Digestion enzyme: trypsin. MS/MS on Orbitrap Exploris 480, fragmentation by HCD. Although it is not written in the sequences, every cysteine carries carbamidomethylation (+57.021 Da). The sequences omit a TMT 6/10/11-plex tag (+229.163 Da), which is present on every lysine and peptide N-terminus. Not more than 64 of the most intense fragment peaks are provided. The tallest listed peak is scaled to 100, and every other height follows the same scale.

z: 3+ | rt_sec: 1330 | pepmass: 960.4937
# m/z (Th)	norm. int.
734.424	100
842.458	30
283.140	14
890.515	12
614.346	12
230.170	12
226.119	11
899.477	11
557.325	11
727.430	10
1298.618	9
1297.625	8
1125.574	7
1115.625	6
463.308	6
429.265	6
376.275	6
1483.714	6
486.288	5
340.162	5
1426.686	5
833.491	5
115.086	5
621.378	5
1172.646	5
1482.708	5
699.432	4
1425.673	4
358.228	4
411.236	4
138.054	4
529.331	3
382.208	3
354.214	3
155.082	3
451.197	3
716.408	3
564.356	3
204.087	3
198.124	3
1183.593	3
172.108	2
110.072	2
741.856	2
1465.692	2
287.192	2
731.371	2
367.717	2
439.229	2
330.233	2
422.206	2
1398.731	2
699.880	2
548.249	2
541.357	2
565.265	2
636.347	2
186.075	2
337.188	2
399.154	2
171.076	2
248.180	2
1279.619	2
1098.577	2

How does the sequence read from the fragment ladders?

The neutral mass is 2878.459 Da for the 3+ precursor at m/z 960.4937.

y-ion ladder, read starting at the C-terminus, from H2O plus a proton (19.018):
y1 376.275: +357.257 = K(+229.16)
y2 463.308: +87.033 = S
y3 564.356: +101.048 = T
y4 621.378: +57.022 = G
y5 734.424: +113.046 = P(+15.99)
y6 833.491: +99.067 = V
y7 890.515: +57.024 = G
y9 1115.625: +225.110 = a gap that may be P + Q (this step gives no order)
y10 1172.646: +57.021 = G
Gap between the last y ion and the whole peptide (MH+): 1706.82 = a gap, not read here

Start at 1.007 (a proton) and follow the b series from the N-terminus:
b1 287.192: +286.185 = G with the terminal +229.16
b2 358.228: +71.036 = A
b3 429.265: +71.037 = A
b4 486.288: +57.023 = G
b5 557.325: +71.037 = A
b6 614.346: +57.021 = G
b7 727.430: +113.084 = L/I
b8 842.458: +115.028 = D
b9 899.477: +57.019 = G
b11 1125.574: +226.097 = a gap that may be E + P (this step gives no order)
b13 1297.625: +172.051 = a gap that may be D + G (this step gives no order)
b14 1425.673: +128.048 = Q
b15 1482.708: +57.035 = G

The complement of y 1172.646 lies 225.12 from b 1482.708: a gap that may be P + Q (this step gives no order)

These singly charged ions give only part of the sequence: GAAGAGLDG[226.097 Da][172.051 Da]QG[225.12 Da]G[225.110 Da]GVP(ox)GTSK. I and L are not distinguished.

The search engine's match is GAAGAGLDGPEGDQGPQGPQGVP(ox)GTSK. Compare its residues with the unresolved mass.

226.097 = PE (calculated 226.095)
172.051 = GD (calculated 172.048)
225.12 = PQ (calculated 225.111)
225.110 = PQ (calculated 225.111)
Peptide mass: 2878.446 Da (calculated).

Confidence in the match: fairly high
Annotation:
* 155.082 = int. GP
* 171.076 = int. P(ox)G
* 198.124 = int. PQ-CO
* 226.119 = int. PQ
* 230.170 = cleaved tag
* 283.140 = int. QGP
* 287.192 = b1
* 330.233 = a2
* 340.162 = int. GPQG
* 358.228 = b2
* 367.717 = y5^2+
* 376.275 = y1
* 382.208 = int. PQGV
* 399.154 = int. DGPE
* 429.265 = b3
* 463.308 = y2
* 486.288 = b4
* 529.331 = a5
* 557.325 = b5
* 564.356 = y3
* 614.346 = b6
* 621.378 = y4
* 699.432 = a7
* 716.408 = y5-H2O
* 727.430 = b7
* 734.424 = y5
* 833.491 = y6
* 842.458 = b8
* 890.515 = y7
* 899.477 = b9
* 1115.625 = y9
* 1125.574 = b11
* 1172.646 = y10
* 1279.619 = b13-H2O
* 1297.625 = b13
* 1298.618 = b13 13C
* 1425.673 = b14
* 1426.686 = b14 13C
* 1482.708 = b15
* 1483.714 = b15 13C